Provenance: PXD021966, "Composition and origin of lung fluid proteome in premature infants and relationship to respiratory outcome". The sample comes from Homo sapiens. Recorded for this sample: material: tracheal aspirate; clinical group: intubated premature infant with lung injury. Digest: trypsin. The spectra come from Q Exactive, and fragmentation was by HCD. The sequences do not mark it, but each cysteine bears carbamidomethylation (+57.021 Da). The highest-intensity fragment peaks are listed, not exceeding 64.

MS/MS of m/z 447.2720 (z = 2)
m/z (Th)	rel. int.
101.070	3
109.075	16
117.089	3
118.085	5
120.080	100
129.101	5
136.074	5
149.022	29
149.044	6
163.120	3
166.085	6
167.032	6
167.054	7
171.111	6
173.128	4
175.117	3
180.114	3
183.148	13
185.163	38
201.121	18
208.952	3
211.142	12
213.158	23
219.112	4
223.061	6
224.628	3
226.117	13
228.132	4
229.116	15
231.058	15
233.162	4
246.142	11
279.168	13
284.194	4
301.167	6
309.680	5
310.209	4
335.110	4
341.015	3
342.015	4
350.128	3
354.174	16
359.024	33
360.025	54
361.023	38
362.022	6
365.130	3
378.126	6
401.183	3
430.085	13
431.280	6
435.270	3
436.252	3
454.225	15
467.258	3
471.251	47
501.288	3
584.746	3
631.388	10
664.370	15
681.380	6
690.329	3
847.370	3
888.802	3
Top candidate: VLPIPQQV, very high
Modified residues: none
Molecular formula: C42H72N10O11
Monoisotopic mass: 892.5382 Da
Intensity explained: 26%
Cleavages seen: 5 of 7
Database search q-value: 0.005
Species: Homo sapiens
Observed mass: 892.529 Da
Stretches of unproven order: V1-L2, P5-Q6
Interpreted peaks:
| m/z | ion |
|---|---|
| 101.070 | imm. Q |
| 118.085 | y1 |
| 185.163 | a2 |
| 213.158 | b2 |
| 228.132 | y2-H2O |
| 229.116 | y2-NH3 |
| 246.142 | y2 |
| 310.209 | b3 |
| 354.174 | internal-PQQ |
| 436.252 | internal-PIPQ |
| 454.225 | y4-NH3 |
| 467.258 | internal-IPQQ |
| 471.251 | y4 |
| 681.380 | y6 |